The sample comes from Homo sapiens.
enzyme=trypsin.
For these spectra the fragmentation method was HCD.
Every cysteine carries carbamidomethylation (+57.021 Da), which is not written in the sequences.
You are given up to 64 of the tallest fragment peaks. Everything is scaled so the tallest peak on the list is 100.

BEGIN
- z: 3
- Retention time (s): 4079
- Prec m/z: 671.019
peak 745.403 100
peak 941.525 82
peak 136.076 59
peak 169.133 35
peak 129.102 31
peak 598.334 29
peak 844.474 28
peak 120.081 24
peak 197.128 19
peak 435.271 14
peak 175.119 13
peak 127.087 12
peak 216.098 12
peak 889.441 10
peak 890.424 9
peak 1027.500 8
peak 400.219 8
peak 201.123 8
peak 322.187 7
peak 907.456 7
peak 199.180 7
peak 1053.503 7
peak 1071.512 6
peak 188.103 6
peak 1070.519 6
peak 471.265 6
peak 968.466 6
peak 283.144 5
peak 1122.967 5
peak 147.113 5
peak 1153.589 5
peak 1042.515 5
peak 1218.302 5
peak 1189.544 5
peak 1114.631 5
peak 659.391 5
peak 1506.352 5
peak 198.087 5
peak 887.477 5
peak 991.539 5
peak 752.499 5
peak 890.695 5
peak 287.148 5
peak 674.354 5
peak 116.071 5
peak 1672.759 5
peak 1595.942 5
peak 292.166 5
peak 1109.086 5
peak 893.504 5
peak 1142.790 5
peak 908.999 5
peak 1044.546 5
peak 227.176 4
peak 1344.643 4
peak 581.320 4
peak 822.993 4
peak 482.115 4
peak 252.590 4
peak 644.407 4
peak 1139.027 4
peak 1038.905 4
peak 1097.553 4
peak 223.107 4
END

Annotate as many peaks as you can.
m/z 175.119: y1 +R
m/z 322.187: y2 +F
m/z 435.271: y3 +L
m/z 598.334: y4 +Y
m/z 745.403: y5 +F
m/z 844.474: y6 +V
m/z 941.525: y7 +P
m/z 471.265: y7++
m/z 907.456: b7
m/z 1070.519: b8 +Y
m/z 674.354: b5-NH3
m/z 889.441: b7-H2O
m/z 890.424: b7-NH3
m/z 1042.515: a8
m/z 169.133: internal PV-CO
m/z 197.128: internal PV
m/z 120.081: Imm-F
m/z 136.076: Imm-Y
m/z 1071.512: b8 M+1

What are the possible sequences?
[+43.0058]-YKLDKESYPVFYLFR (good)

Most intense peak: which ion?
m/z: 745.403 | Ion: y5 | Description: the last 5 residues (FYLFR), charge 1+